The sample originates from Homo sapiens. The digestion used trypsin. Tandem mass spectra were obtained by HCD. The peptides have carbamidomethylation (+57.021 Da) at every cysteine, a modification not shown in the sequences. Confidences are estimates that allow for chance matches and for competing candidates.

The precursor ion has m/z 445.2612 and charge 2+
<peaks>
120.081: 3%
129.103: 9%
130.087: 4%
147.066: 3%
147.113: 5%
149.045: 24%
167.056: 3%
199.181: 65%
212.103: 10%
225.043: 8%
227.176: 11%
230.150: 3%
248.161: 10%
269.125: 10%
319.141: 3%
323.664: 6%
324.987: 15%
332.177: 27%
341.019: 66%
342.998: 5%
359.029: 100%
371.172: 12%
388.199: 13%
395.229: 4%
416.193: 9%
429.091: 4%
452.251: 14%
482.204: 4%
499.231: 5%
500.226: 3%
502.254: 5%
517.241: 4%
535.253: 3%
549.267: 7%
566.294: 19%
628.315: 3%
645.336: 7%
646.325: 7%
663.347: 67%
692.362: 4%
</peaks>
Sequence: LLPNGFTK, probability 0.99
Mods: none; Formula: C42H68N10O11; Theoretical neutral mass: 888.5069 Da; Matched intensity: 52%; Cleavages seen: 6 of 7; Source protein: Box C/D snoRNA protein 1 (ZNHIT6, Q9NWK9); Taxon: Homo sapiens; Measured neutral mass: 888.508 Da; Order taken from the database: none
Ions assigned:
147.113  y(1)+
248.161  y(2)+
395.229  y(3)+
452.251  y(4)+
566.294  y(5)+
663.347  y(6)+
332.177  y(6)++
227.176  b(2)+
129.103  y(1)-H2O+
130.087  y(1)-NH3+
230.150  y(2)-H2O+
549.267  y(5)-NH3+
645.336  y(6)-H2O+
646.325  y(6)-NH3+
323.664  y(6)-NH3++
199.181  a(2)+
212.103  int PN
269.125  int PNG
319.141  int NGF
416.193  int PNGF
517.241  int PNGFT
120.081  F immonium